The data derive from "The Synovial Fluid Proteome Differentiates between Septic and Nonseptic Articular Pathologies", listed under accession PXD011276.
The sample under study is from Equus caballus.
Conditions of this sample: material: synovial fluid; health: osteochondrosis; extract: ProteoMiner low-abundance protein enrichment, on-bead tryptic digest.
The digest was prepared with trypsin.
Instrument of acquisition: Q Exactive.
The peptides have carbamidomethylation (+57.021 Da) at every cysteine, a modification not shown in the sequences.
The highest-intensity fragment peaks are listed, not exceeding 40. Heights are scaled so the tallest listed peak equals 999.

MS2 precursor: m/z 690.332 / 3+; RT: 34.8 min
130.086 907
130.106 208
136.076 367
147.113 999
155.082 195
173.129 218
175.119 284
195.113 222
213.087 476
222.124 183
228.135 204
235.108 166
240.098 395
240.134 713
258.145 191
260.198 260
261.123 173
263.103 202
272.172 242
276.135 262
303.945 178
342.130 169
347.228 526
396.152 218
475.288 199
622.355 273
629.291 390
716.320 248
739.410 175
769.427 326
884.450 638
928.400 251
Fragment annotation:
ion	m/z
y_1 +K	147.113
y_2 +L	260.198
y_3 +S	347.228
y_4 +Q	475.288
y_5 +F	622.355
y_6 +F	769.427
y_7 +D	884.450
b_2 +KE	258.145
b_5 +QQD	629.291
b_6 +S	716.320
b_8 +PD	928.400
y_1-NH3	130.086
b_2-H2O	240.134
PD internal	213.087
DF-CO internal	235.108
DF internal	263.103
FQ internal	276.135
PDE internal	342.130
Shortlist:
1) KEQQDSPDEKDFFQSLK [99%]
Mods: none
Monoisotopic mass: 2067.9749 Da
Intensity explained: 69%
Source protein: Serpin family F member 2 (SERPINF2, A0A9L0TER8)
Protein positions: 509-525
Taxon: Equus caballus
Observed mass: 2067.974 Da
Residues the ladder does not order: K1-E2, Q3-D5, P7-D8, E9-K10